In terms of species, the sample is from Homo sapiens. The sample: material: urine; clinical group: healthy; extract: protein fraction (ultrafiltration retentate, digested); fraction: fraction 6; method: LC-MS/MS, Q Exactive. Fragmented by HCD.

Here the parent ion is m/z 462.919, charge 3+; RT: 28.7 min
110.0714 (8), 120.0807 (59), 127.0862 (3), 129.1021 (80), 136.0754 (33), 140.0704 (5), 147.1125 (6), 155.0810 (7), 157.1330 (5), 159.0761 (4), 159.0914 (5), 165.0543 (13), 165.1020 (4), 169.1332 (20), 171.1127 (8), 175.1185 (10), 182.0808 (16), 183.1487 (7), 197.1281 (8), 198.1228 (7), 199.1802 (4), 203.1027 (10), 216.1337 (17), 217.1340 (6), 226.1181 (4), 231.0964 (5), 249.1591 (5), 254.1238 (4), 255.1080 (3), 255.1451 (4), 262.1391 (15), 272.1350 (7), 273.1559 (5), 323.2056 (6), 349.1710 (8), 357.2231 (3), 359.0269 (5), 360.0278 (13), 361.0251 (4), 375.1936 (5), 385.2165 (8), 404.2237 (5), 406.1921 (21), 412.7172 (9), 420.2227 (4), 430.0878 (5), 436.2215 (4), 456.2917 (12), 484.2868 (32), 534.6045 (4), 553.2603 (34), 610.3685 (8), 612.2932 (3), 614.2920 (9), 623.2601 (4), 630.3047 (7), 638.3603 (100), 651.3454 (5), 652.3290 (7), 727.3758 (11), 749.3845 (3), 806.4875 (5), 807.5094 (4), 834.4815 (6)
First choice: DRLVPGPVFGSKD (confidence 99%)
Mods: none
Elemental formula: C62H99N17O19
Calculated monoisotopic mass: 1385.7303 Da
Explained intensity: 55%
Source protein: Vesicular integral-membrane protein VIP36 (LMAN2, Q12907)
Species: Homo sapiens
Identified fragments: y(2) = 262.14 | y(3) = 349.17 | y(4) = 406.19 | y(5) = 553.26 | y(6) = 652.33 | y(7) = 749.38 | y(7)++ = 375.19 | b(2) = 272.14 | b(3) = 385.22 | b(4) = 484.29 | b(6) = 638.36 | b(8) = 834.48 | b(2)-H2O = 254.12 | b(2)-NH3 = 255.11 | a(3) = 357.22 | a(4) = 456.29 | a(6) = 610.37 | a(8) = 806.49 | internal PG-CO = 127.09 | internal PG = 155.08 | internal VP-CO = 169.13 | internal VP = 197.13 | internal SK-H2O = 198.12 | internal SK = 216.13 | internal GSK-H2O = 255.15 | internal GSK = 273.16 | internal FGSK = 420.22 | imm(F) = 120.08